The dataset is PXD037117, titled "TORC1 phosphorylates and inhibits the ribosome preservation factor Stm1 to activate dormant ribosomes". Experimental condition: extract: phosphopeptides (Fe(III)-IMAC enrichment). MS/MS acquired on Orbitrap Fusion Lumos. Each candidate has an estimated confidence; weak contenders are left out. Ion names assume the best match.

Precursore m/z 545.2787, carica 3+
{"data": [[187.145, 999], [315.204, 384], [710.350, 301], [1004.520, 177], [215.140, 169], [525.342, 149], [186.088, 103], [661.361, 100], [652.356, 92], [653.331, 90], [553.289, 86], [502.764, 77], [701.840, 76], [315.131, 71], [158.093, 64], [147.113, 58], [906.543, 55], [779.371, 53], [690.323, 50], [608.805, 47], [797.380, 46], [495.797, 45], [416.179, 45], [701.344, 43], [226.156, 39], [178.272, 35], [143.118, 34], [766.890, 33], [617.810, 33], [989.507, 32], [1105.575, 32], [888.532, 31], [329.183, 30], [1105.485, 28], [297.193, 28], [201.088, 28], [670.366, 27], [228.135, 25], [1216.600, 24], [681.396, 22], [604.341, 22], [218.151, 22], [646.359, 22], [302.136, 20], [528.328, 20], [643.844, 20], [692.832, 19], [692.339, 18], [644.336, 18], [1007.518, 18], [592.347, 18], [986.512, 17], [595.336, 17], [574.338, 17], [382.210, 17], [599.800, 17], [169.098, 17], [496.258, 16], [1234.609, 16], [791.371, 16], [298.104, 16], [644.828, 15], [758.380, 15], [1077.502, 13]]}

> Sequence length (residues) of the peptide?
Its length is 15 residues.

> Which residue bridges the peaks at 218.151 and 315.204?
The separation is 97.053, consistent with proline (P) at residue mass 97.053.

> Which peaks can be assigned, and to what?
147.113: y(1) | 218.151: y(2) | 315.204: y(3) | 525.342: y(5) | 692.339: y(6) | 779.371: y(7) | 1004.520: y(9) | 502.764: y(9)^2 | 1105.575: y(10) | 553.289: y(10)^2 | 1234.609: y(11) | 617.810: y(11)^2 | 653.331: y(12)^2 | 710.350: y(13)^2 | 766.890: y(14)^2 | 215.140: b(2) | 329.183: b(3) | 297.193: y(3)-H2O | 681.396: y(7)-H3PO4 | 906.543: y(9)-H3PO4 | 986.512: y(9)-H2O | 1216.600: y(11)-H2O | 608.805: y(11)-H2O^2 | 604.341: y(12)-H3PO4^2 | 661.361: y(13)-H3PO4^2 | 701.344: y(13)-H2O^2 | 701.840: y(13)-NH3^2 | 758.380: y(14)-NH3^2 | 382.210: b(4)-H2O | 187.145: a(2) | 158.093: internal NA-CO | 169.098: internal PA | 186.088: internal NA | 201.088: internal AE | 226.156: internal PK | 228.135: internal LN | 302.136: internal AET | 315.131: internal NAE | 416.179: internal NAET | 690.323: internal PKSS[+79.9663]PL

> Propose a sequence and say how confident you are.
TLNAETPKSS[+79.9663]PLPAK
Confidence in the match: 95%